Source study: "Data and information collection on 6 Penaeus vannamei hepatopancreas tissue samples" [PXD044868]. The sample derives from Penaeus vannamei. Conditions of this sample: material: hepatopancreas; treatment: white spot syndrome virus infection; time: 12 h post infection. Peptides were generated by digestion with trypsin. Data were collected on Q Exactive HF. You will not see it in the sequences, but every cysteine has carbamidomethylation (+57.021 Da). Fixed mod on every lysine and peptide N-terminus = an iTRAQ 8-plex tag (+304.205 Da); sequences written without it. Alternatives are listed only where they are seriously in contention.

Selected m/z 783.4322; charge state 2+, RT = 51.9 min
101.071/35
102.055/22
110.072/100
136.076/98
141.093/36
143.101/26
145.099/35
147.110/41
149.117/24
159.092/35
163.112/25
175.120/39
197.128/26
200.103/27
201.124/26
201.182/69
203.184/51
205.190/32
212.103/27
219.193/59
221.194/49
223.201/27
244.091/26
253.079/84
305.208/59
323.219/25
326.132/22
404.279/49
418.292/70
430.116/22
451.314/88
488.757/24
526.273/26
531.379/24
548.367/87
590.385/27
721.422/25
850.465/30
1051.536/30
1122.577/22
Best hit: VSVMESGGAAQLL (prob. 80%)
Measured neutral mass: 1564.850 Da
Ions assigned:
  404.279 b1
  590.385 b3
  721.422 b4
  850.465 b5
  1051.536 b8
  1122.577 b9
  101.071 immonium Q
  102.055 immonium E